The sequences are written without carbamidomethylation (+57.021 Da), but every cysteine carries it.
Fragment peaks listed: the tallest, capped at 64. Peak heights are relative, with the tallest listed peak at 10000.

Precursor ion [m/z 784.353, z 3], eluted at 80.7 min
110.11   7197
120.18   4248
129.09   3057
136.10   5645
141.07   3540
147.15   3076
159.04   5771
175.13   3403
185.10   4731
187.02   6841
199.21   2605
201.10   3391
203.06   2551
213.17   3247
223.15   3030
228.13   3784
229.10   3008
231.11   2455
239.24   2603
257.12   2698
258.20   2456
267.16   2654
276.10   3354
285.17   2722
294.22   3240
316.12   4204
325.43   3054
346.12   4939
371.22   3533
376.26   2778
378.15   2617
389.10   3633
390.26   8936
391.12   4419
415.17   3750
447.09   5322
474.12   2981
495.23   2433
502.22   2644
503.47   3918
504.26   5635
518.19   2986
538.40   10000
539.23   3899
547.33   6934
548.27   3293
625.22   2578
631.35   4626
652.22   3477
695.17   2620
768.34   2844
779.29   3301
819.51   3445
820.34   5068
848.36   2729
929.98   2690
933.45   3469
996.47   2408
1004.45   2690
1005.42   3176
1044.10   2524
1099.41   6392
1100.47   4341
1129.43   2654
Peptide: HFIDHEINSIQNFMSEDM(ox)K
How sure: almost certain
PTMs: oxidation on M18
Matched intensity: 30%
Backbone bonds with an ion: 8 of 18
Precursor neutral mass: 2350.037 Da
Explained peaks:
110.11   7197 [immonium H]
120.18   4248 [immonium F]
129.09   3057 [y(1)-H2O+]
136.10   5645 [unknown]
141.07   3540 [unknown]
147.15   3076 [y(1)+]
159.04   5771 [unknown]
175.13   3403 [unknown]
185.10   4731 [unknown]
187.02   6841 [unknown]
199.21   2605 [unknown]
201.10   3391 [unknown]
203.06   2551 [unknown]
213.17   3247 [unknown]
223.15   3030 [unknown]
228.13   3784 [unknown]
229.10   3008 [unknown]
231.11   2455 [unknown]
239.24   2603 [unknown]
257.12   2698 [a(2)+ or b(4)++]
258.20   2456 [unknown]
267.16   2654 [b(2)-H2O+]
276.10   3354 [y(2)-H2O+]
285.17   2722 [b(2)+]
294.22   3240 [y(2)+]
316.12   4204 [unknown]
325.43   3054 [unknown]
346.12   4939 [unknown]
371.22   3533 [unknown]
376.26   2778 [unknown]
378.15   2617 [unknown]
389.10   3633 [unknown]
390.26   8936 [b(6)++]
391.12   4419 [unknown]
415.17   3750 [unknown]
447.09   5322 [unknown]
474.12   2981 [unknown]
495.23   2433 [b(4)-H2O+]
502.22   2644 [unknown]
503.47   3918 [unknown]
504.26   5635 [unknown]
518.19   2986 [unknown]
538.40   10000 [y(4)+]
539.23   3899 [y(4)+ 13C]
547.33   6934 [b(9)++]
548.27   3293 [unknown]
625.22   2578 [y(5)+]
631.35   4626 [unknown]
652.22   3477 [y(16)+++]
695.17   2620 [unknown]
768.34   2844 [unknown]
779.29   3301 [b(6)+]
819.51   3445 [unknown]
820.34   5068 [unknown]
848.36   2729 [unknown]
929.98   2690 [unknown]
933.45   3469 [unknown]
996.47   2408 [unknown]
1004.45   2690 [unknown]
1005.42   3176 [unknown]
1044.10   2524 [unknown]
1099.41   6392 [unknown]
1100.47   4341 [unknown]
1129.43   2654 [unknown]

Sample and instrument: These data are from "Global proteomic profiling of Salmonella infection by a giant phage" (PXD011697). Sample source (organism): Salmonella phage SPN3US. Conditions of this sample: material: cells; medium: M9CA medium with glucose. Proteins were cut into peptides with trypsin. Analysis was carried out on Orbitrap Fusion Lumos. Expect fragment mass errors of up to 0.5 m/z.